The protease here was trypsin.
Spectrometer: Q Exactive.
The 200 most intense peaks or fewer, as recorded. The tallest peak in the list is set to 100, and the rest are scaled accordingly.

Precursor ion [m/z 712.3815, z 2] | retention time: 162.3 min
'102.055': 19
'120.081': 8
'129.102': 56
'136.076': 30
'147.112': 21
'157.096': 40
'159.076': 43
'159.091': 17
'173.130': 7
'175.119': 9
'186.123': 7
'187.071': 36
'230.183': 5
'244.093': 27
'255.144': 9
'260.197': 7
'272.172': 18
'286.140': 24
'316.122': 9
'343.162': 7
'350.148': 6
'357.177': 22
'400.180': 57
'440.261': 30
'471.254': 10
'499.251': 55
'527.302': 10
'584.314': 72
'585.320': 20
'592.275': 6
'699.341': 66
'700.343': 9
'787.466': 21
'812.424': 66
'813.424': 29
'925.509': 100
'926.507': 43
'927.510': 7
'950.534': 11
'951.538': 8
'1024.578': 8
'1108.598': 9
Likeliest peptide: [+43.0058]-LENVLLDGSPAPR [0.90]
Modified residues: carbamylation on the N-terminus
Molecular formula: C61H102N18O21
Precursor error: +1.2 ppm
Share of listed intensity explained: 73%
Neutral mass: 1422.748 Da
Fragment ions: 925.509 y9; 584.314 y6; 812.424 y8; 699.341 y7; 400.180 b3; 129.102 a1; 499.251 b4; 926.507 y9 M+1; 157.096 b1; 440.261 y4; 813.424 y8 M+1; 244.093 internal EN; 286.140 b2; 585.320 y6 M+1; 102.055 imm. E; 272.172 y2; 471.254 a4; 255.144 y2-NH3; 700.343 y7 M+1; 175.119 y1; 1024.578 y10; 343.162 internal ENV; 927.510 y9 M+2